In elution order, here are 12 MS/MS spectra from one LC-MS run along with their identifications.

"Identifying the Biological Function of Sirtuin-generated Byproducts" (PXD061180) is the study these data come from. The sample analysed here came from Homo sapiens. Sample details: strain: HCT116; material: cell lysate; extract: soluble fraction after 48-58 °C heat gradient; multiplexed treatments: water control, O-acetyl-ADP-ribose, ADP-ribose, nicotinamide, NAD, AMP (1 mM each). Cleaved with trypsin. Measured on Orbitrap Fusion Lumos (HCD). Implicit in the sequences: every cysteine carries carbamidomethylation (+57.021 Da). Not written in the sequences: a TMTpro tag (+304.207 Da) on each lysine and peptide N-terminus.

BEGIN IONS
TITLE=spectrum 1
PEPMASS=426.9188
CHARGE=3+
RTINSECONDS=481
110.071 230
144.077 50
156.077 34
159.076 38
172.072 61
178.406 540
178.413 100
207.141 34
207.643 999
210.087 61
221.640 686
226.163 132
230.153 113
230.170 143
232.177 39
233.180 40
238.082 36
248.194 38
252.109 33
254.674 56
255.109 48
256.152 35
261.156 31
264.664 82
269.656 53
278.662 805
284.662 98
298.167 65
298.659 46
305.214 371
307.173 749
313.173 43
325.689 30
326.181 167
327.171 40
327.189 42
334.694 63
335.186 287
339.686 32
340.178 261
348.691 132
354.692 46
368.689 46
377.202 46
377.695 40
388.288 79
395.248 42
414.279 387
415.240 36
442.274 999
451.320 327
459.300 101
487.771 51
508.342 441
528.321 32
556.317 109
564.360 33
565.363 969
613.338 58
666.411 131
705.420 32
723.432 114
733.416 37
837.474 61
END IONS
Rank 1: HNGTGGK
Conf.: almost certain
Mods: only the fixed ones; Mass error: +0.7 ppm; Bond coverage: 6 of 6; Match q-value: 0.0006
Labelled peaks: [(110.071, "immonium H"), (144.077, "internal NG-CO"), (159.076, "internal GT"), (172.072, "internal NG"), (221.640, "b1++"), (226.163, "y1++"), (254.674, "y2++"), (269.656, "b2-H2O++"), (278.662, "b2++"), (298.167, "b3-H2O++"), (298.659, "b3-NH3++"), (305.214, "tag ion"), (307.173, "b3++"), (348.691, "b4-H2O++"), (377.202, "b5-H2O++"), (377.695, "b5-NH3++"), (414.279, "a1"), (442.274, "b1"), (451.320, "y1"), (508.342, "y2"), (528.321, "a2"), (556.317, "b2"), (565.363, "y3"), (613.338, "b3"), (666.411, "y4"), (705.420, "y5-H2O"), (723.432, "y5"), (837.474, "y6")]

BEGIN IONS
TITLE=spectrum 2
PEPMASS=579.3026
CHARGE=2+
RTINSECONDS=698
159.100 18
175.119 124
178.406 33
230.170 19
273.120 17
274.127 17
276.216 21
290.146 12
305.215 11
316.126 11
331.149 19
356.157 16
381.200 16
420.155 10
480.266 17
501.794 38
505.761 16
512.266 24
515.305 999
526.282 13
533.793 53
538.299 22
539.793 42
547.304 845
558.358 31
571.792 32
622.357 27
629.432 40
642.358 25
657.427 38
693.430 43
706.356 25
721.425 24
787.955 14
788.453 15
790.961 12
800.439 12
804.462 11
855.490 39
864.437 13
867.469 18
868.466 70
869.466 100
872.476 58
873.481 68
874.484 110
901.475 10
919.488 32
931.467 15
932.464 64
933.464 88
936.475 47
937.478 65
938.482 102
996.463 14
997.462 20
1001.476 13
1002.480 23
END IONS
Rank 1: M(ox)GLVM(ox)DR
Conf.: highly likely
Mods: oxidation on M1 and oxidation on M5; Mass error: +0.1 ppm; Bond coverage: 5 of 6; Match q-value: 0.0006; Taxon: Homo sapiens
Labelled peaks: [(175.119, "y1"), (273.120, "y2-NH3"), (290.146, "y2"), (305.215, "tag ion"), (420.155, "y3-NH3"), (547.304, "prec-CH4SO++"), (558.358, "b3-CH4SO"), (622.357, "b3"), (642.358, "y6-CH4SO"), (657.427, "b4-CH4SO"), (693.430, "a4"), (706.356, "y6"), (721.425, "b4"), (804.462, "b5-CH4SO"), (868.466, "b5"), (919.488, "b6-CH4SO")]

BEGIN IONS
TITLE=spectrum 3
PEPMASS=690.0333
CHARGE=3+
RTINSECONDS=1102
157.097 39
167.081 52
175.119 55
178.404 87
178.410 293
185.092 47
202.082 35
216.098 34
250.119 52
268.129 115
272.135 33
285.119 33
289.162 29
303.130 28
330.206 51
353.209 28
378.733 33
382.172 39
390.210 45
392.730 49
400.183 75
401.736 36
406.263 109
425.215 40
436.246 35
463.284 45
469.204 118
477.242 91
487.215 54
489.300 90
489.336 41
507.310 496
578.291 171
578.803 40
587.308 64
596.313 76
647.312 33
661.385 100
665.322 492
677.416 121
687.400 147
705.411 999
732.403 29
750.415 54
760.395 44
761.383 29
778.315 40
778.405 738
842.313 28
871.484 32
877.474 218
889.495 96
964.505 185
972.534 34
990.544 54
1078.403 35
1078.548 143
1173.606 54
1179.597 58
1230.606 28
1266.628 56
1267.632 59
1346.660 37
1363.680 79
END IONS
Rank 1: TTPTPSTNSVLSTSTNR
Conf.: almost certain
Mods: only the fixed ones; Mass error: +0.6 ppm; Bond coverage: 15 of 16; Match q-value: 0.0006; Taxon: Homo sapiens
Labelled peaks: [(157.097, "internal PS-CO"), (167.081, "internal PS-H2O"), (175.119, "y1"), (185.092, "internal PS"), (202.082, "internal NS"), (216.098, "internal TN"), (272.135, "y2-NH3"), (285.119, "internal STN-H2O"), (289.162, "y2"), (303.130, "internal STN"), (390.210, "y3"), (400.183, "internal PSTN"), (406.263, "b1"), (477.242, "y4"), (487.215, "internal PSTNS"), (489.300, "b2-H2O"), (507.310, "b2"), (578.291, "y5"), (647.312, "y6-H2O"), (665.322, "y6"), (677.416, "a4"), (687.400, "b4-H2O"), (705.411, "b4"), (760.395, "y7-H2O"), (761.383, "y7-NH3"), (778.405, "y7"), (871.484, "b6-H2O"), (877.474, "y8"), (889.495, "b6"), (964.505, "y9"), (972.534, "b7-H2O"), (990.544, "b7"), (1078.548, "y10"), (1173.606, "b9-H2O"), (1179.597, "y11"), (1266.628, "y12"), (1267.632, "y12 iso1"), (1346.660, "y13-NH3"), (1363.680, "y13")]

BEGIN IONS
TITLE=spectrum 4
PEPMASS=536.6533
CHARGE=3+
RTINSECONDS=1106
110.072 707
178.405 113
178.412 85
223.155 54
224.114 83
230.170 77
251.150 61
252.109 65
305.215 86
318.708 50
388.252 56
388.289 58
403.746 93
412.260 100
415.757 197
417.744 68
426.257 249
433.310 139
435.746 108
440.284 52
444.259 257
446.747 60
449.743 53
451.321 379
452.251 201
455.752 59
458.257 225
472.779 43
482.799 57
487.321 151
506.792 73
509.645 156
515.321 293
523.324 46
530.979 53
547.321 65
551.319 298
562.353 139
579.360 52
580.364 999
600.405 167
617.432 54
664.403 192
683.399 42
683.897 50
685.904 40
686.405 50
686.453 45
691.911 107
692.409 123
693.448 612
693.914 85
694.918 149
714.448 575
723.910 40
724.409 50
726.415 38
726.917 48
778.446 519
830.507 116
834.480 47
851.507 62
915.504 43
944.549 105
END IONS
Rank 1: M(ox)VINHLEK
Conf.: almost certain
Mods: oxidation on M1; Mass error: +1.2 ppm; Bond coverage: 7 of 7; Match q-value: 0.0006; Taxon: Homo sapiens
Labelled peaks: [(110.072, "immonium H"), (223.155, "internal HL-CO"), (224.114, "internal NH-CO"), (251.150, "internal HL"), (252.109, "internal NH"), (305.215, "tag ion"), (415.757, "y4++"), (433.310, "y1-H2O"), (449.743, "b5-NH3++"), (451.321, "y1"), (452.251, "b1"), (458.257, "b5++"), (472.779, "y5++"), (487.321, "b2-CH4SO"), (515.321, "prec-CH4SO+++"), (523.324, "a2"), (530.979, "prec-NH3+++"), (551.319, "b2"), (562.353, "y2-H2O"), (580.364, "y2"), (600.405, "b3-CH4SO"), (664.403, "b3"), (693.448, "y3"), (714.448, "b4-CH4SO"), (778.446, "b4"), (830.507, "y4"), (851.507, "b5-CH4SO"), (915.504, "b5"), (944.549, "y5")]

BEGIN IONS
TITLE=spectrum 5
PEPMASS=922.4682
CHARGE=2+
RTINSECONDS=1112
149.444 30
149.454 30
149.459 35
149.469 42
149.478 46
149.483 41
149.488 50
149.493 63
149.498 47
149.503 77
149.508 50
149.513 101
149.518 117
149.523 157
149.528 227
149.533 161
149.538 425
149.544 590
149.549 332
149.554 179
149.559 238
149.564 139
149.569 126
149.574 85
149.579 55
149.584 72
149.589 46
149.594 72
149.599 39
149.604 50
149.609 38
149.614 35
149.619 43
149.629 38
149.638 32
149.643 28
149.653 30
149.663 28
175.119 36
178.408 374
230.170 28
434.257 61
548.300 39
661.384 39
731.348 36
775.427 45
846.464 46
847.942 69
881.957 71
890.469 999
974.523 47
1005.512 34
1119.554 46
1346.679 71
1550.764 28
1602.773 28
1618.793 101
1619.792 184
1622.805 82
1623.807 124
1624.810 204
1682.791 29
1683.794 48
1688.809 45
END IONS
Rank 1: ENLNAQM(ox)SSVFQR
Conf.: highly likely
Mods: oxidation on M7; Mass error: -0.0 ppm; Bond coverage: 7 of 12; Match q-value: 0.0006; Taxon: Homo sapiens
Labelled peaks: [(175.119, "y1"), (434.257, "b1"), (548.300, "b2"), (661.384, "b3"), (775.427, "b4"), (846.464, "b5"), (890.469, "prec-CH4SO++"), (974.523, "b6"), (1005.512, "y9-CH4SO"), (1119.554, "y10-CH4SO"), (1346.679, "y12-CH4SO")]

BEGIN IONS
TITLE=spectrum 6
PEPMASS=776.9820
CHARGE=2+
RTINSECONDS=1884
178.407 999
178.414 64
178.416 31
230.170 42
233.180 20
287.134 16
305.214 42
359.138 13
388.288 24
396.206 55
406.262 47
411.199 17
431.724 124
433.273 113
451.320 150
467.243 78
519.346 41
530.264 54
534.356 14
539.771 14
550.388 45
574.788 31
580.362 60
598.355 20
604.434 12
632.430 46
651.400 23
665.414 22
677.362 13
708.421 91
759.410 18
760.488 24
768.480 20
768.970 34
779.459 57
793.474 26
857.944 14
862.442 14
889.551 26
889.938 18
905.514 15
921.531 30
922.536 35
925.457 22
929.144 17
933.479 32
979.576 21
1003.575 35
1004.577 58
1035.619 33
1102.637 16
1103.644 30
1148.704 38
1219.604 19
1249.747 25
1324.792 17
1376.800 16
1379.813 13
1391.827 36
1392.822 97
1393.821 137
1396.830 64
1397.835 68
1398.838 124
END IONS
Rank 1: TLLQQDVK
Conf.: highly likely
Mods: only the fixed ones; Mass error: +0.8 ppm; Bond coverage: 7 of 7; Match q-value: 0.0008; Taxon: Homo sapiens
Labelled peaks: [(305.214, "tag ion"), (406.262, "b1"), (451.320, "y1"), (519.346, "b2"), (550.388, "y2"), (604.434, "a3"), (632.430, "b3"), (665.414, "y3"), (760.488, "b4"), (793.474, "y4"), (921.531, "y5"), (922.536, "y5 iso1"), (1003.575, "b6"), (1102.637, "b7")]

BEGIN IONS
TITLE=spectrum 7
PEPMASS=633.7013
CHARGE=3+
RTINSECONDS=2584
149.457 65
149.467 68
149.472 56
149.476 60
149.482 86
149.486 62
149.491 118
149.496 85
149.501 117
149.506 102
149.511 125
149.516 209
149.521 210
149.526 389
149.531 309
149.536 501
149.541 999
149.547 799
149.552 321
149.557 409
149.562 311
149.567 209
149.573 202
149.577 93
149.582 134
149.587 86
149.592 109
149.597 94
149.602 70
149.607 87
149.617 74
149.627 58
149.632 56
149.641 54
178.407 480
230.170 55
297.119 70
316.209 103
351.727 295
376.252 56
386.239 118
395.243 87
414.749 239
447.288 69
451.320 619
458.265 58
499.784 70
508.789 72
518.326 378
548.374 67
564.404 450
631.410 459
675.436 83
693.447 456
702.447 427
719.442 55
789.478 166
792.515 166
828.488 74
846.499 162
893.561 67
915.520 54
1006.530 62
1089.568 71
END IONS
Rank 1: AAALASGCTVEIK
Conf.: almost certain
Mods: only the fixed ones; Mass error: +1.5 ppm; Bond coverage: 12 of 12; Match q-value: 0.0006; Taxon: Homo sapiens
Labelled peaks: [(376.252, "b1"), (447.288, "b2"), (451.320, "y1"), (518.326, "b3"), (564.404, "y2"), (631.410, "b4"), (675.436, "y3-H2O"), (693.447, "y3"), (702.447, "b5"), (789.478, "b6"), (792.515, "y4"), (828.488, "b7-H2O"), (846.499, "b7"), (893.561, "y5"), (1006.530, "b8"), (1089.568, "b9-H2O")]

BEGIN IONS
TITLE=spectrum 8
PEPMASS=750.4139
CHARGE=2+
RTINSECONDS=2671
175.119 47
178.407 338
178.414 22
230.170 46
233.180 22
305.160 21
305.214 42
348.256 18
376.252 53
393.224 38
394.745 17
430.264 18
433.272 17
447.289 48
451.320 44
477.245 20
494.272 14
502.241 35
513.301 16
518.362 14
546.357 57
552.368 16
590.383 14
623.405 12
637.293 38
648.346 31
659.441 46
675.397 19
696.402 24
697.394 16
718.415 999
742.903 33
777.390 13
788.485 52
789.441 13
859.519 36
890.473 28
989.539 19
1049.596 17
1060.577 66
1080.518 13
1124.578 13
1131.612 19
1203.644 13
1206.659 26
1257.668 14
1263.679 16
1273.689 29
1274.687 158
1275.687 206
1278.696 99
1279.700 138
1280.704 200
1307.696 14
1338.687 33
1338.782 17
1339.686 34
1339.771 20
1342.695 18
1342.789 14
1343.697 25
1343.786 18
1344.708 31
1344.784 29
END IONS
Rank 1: AAVLEAM(ox)TAFR
Conf.: highly likely
Mods: oxidation on M7; Mass error: -0.4 ppm; Bond coverage: 9 of 10; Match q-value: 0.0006; Taxon: Homo sapiens
Labelled peaks: [(175.119, "y1"), (305.160, "y2-NH3"), (305.214, "tag ion"), (348.256, "a1"), (376.252, "b1"), (393.224, "y3"), (447.289, "b2"), (477.245, "y4-NH3"), (494.272, "y4"), (518.362, "a3"), (546.357, "b3"), (648.346, "y6-CH4SO"), (659.441, "b4"), (718.415, "prec-CH4SO++"), (777.390, "y7-CH4SO"), (788.485, "b5"), (859.519, "b6"), (890.473, "y8-CH4SO"), (989.539, "y9-CH4SO"), (1060.577, "y10-CH4SO"), (1124.578, "y10"), (1307.696, "b10-H2O")]

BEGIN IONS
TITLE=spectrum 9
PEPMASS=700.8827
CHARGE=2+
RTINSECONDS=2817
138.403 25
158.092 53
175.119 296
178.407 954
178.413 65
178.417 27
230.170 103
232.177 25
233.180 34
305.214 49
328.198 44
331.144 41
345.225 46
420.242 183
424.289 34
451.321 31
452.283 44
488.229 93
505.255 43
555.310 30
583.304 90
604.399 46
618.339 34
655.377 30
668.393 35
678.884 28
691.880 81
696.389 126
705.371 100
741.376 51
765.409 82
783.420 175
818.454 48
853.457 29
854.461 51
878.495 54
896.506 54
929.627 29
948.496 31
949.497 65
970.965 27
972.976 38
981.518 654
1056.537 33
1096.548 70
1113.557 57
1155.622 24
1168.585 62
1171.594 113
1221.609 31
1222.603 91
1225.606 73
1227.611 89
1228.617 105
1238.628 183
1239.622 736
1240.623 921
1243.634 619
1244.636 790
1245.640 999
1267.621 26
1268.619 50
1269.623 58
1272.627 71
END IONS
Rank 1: DYISICGLR
Conf.: almost certain
Mods: only the fixed ones; Mass error: +3.9 ppm; Bond coverage: 8 of 8; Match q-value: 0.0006; Taxon: Homo sapiens
Labelled peaks: [(158.092, "y1-NH3"), (175.119, "y1"), (305.214, "tag ion"), (328.198, "y3-NH3"), (331.144, "internal ICG"), (345.225, "y3"), (420.242, "b1"), (488.229, "y4-NH3"), (505.255, "y4"), (555.310, "a2"), (583.304, "b2"), (618.339, "y5"), (668.393, "a3"), (691.880, "prec-H2O++"), (696.389, "b3"), (705.371, "y6"), (765.409, "b4-H2O"), (783.420, "b4"), (818.454, "y7"), (878.495, "b5-H2O"), (896.506, "b5"), (981.518, "y8"), (1056.537, "b6"), (1113.557, "b7")]

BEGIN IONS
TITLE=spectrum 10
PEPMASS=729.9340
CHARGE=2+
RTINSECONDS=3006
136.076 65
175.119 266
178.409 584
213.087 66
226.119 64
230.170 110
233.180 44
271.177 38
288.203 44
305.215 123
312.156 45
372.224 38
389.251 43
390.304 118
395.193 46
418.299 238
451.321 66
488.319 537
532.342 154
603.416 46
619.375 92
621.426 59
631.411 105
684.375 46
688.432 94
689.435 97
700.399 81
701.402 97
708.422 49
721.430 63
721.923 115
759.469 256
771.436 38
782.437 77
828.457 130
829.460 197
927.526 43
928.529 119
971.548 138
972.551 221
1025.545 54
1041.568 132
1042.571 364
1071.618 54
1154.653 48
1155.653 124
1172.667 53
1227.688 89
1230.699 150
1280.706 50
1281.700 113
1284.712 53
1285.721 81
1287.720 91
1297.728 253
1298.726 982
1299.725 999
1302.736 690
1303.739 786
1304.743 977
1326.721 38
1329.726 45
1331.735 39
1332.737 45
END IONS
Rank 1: LNVGAPDVTLR
Conf.: almost certain
Mods: only the fixed ones; Mass error: +0.5 ppm; Bond coverage: 9 of 10; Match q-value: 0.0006; Taxon: Homo sapiens
Labelled peaks: [(175.119, "y1"), (226.119, "internal GAP"), (271.177, "y2-NH3"), (288.203, "y2"), (305.215, "tag ion"), (312.156, "internal PDV"), (372.224, "y3-NH3"), (389.251, "y3"), (390.304, "a1"), (418.299, "b1"), (488.319, "y4"), (532.342, "b2"), (603.416, "a3"), (631.411, "b3"), (688.432, "b4"), (700.399, "y6"), (759.469, "b5"), (771.436, "y7"), (828.457, "y8"), (927.526, "y9"), (971.548, "b7"), (1041.568, "y10")]

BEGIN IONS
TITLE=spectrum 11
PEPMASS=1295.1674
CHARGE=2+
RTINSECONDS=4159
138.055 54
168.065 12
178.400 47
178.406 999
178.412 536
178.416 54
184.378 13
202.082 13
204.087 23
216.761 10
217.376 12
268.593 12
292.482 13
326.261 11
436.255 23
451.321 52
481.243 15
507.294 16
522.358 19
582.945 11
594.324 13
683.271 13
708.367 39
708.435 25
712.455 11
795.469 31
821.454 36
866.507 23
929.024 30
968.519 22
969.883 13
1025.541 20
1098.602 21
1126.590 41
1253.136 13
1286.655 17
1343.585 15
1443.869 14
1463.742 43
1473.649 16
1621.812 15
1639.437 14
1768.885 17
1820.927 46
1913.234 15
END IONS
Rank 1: MASNIFGTPEENQASWAK
Conf.: almost certain
Mods: only the fixed ones; Mass error: +0.5 ppm; Bond coverage: 13 of 17; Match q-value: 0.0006; Taxon: Homo sapiens
Labelled peaks: [(436.255, "b1"), (451.321, "y1"), (507.294, "b2"), (522.358, "y2"), (594.324, "b3"), (708.367, "b4"), (708.435, "y3"), (795.469, "y4"), (821.454, "b5"), (866.507, "y5"), (968.519, "b6"), (1025.541, "b7"), (1098.602, "a8"), (1126.590, "b8"), (1286.655, "prec-NH3++"), (1463.742, "y10"), (1621.812, "y12"), (1768.885, "y13")]

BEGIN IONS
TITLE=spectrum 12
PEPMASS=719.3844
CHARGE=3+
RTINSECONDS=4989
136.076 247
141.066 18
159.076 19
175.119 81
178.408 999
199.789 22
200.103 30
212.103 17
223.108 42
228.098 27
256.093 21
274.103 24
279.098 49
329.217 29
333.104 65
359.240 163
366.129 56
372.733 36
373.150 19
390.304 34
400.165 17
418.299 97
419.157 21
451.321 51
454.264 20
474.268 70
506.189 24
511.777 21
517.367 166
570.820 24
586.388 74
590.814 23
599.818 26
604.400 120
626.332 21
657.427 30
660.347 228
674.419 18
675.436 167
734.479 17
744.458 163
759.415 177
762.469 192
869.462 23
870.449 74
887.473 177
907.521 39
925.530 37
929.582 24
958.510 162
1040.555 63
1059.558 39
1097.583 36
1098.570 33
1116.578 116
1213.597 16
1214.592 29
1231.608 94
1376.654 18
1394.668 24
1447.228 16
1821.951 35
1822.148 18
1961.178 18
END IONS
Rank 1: LVSASYDGTAQVWDALR
Conf.: almost certain
Mods: only the fixed ones; Mass error: +3.7 ppm; Bond coverage: 15 of 16; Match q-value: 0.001; Taxon: Homo sapiens
Labelled peaks: [(136.076, "immonium Y"), (141.066, "internal SA-H2O"), (159.076, "internal SA"), (175.119, "y1"), (200.103, "internal AQ"), (256.093, "internal DGT-H2O"), (274.103, "internal DGT"), (279.098, "internal YD"), (359.240, "y3"), (366.129, "internal SYD"), (373.150, "internal WDA"), (390.304, "a1"), (418.299, "b1"), (474.268, "y4"), (517.367, "b2"), (586.388, "b3-H2O"), (604.400, "b3"), (657.427, "b4-H2O"), (660.347, "y5"), (675.436, "b4"), (744.458, "b5-H2O"), (759.415, "y6"), (762.469, "b5"), (869.462, "y7-H2O"), (870.449, "y7-NH3"), (887.473, "y7"), (907.521, "b6-H2O"), (925.530, "b6"), (958.510, "y8"), (1040.555, "b7"), (1059.558, "y9"), (1097.583, "b8"), (1098.570, "y10-H2O"), (1116.578, "y10"), (1213.597, "y11-H2O"), (1231.608, "y11"), (1376.654, "y12-H2O"), (1394.668, "y12")]